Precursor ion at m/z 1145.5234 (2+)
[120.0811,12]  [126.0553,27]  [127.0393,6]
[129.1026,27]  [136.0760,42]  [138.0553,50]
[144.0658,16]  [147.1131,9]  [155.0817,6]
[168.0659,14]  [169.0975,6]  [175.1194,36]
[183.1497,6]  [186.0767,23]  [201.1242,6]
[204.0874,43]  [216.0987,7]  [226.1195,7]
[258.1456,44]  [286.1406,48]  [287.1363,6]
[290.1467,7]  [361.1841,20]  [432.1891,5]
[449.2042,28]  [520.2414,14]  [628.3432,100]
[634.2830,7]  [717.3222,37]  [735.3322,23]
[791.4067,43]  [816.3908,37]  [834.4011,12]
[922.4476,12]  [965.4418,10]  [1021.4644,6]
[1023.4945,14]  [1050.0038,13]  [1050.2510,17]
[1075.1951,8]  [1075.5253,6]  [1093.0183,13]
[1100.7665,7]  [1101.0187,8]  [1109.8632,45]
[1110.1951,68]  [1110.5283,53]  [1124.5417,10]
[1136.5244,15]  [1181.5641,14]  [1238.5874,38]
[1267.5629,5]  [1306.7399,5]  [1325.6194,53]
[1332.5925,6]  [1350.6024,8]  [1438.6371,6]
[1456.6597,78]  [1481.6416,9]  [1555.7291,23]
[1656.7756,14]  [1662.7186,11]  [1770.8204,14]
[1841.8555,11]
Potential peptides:
1) (cam)-DLYANTVMSGGTTMYPGIADR - 0.55
2) D(cam)LYANTVMSGGTTMYPGIADR - 0.15
The peaks do not settle the modification site.
Precursor neutral mass: 2289.032 Da
Peak annotations for the leading candidate:
175.1194 → y1
290.1467 → y2
361.1841 → y3
628.3432 → y6
791.4067 → y7
922.4476 → y8
1023.4945 → y9
1124.5417 → y10
1181.5641 → y11
1238.5874 → y12
1325.6194 → y13
1456.6597 → y14
1555.7291 → y15
1656.7756 → y16
1770.8204 → y17
1841.8555 → y18
286.1406 → b2
449.2042 → b3
520.2414 → b4
634.2830 → b5
735.3322 → b6
834.4011 → b7
965.4418 → b8
1267.5629 → b12
1662.7186 → b15
1438.6371 → y14-H2O
717.3222 → b6-H2O
816.3908 → b7-H2O
1350.6024 → b13-H2O
1481.6416 → b14-H2O
258.1456 → a2
1136.5244 → precursor-H2O^2
155.0817 → int(PG)
201.1242 → int(TV)
216.0987 → int(NT)
287.1363 → int(ANT)
136.0760 → Imm-Y

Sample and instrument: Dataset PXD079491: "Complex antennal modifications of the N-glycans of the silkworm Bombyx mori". Material from Bombyx mori was analysed. The study characterises the N-glycome and N-glycoproteome of the silkworm Bombyx mori larvae and pupae, including virus-susceptible and virus-resistant strains, and finds glucuronylated and phosphorylcholine-modified glycans. The deposited run is a HILIC-enriched tryptic glycopeptide sample used to identify which proteins carry these glycans. Experimental condition: extract: HILIC glycopeptide enrichment, trypsin in-solution digest. Cleaved with trypsin. Acquisition: HCD on Q Exactive HF.